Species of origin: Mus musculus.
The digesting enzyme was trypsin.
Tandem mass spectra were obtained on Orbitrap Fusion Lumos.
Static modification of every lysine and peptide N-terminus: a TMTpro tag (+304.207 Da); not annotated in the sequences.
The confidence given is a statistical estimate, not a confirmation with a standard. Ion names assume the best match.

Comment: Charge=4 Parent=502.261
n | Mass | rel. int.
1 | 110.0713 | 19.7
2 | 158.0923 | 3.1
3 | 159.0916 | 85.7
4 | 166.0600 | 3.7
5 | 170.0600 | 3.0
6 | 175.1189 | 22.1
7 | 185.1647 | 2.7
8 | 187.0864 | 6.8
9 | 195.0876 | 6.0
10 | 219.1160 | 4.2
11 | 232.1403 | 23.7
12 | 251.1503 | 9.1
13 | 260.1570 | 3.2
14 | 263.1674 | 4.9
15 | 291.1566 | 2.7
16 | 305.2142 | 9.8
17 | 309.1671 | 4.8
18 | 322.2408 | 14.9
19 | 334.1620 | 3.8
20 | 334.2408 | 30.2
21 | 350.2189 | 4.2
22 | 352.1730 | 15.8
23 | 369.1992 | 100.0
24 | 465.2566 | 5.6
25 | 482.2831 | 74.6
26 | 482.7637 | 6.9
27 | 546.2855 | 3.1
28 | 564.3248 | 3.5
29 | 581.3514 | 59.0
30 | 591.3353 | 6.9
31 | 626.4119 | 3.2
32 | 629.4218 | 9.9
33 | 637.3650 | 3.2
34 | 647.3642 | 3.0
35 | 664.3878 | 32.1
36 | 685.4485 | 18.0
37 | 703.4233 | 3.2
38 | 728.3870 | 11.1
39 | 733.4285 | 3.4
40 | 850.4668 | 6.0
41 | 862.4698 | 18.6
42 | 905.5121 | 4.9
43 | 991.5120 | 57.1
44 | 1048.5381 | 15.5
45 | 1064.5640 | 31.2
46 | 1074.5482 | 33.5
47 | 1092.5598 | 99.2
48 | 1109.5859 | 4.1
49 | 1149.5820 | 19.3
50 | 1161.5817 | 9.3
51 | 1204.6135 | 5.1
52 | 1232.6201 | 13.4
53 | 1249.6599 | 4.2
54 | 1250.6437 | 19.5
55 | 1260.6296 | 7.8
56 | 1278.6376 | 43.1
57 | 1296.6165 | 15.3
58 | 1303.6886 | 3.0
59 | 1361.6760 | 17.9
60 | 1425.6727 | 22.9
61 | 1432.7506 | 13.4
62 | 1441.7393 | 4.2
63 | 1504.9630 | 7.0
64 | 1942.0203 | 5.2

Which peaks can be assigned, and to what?
y1 175.1189 | y2 232.1403 | y3 369.1992 | y4 482.2831 | y5 581.3514 | y6 728.3870 | b4 733.4285 | b5 862.4698 | b6 991.5120 | b7 1092.5598 | b8 1278.6376 | b9 1425.6727 | y1-17 158.0923 | y3-17 352.1730 | y4-17 465.2566 | y5-17 564.3248 | y6-64 664.3878 | y7-64 850.4668 | b7-18 1074.5482 | b8-18 1260.6296 | b9-64 1361.6760 | a7 1064.5640 | a8 1250.6437 | HG internal 195.0876 | IH internal 251.1503 | VIH internal 350.2189 | imm(H) 110.0713 | imm(W) 159.0916 | tag ion 305.2142

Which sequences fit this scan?
- RNSAEETWM(+15.99)VIHGR - secure

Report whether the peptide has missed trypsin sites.
Yes: after R1 (1 in all).

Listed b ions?
b4, b5, b6, b7, b8 and b9.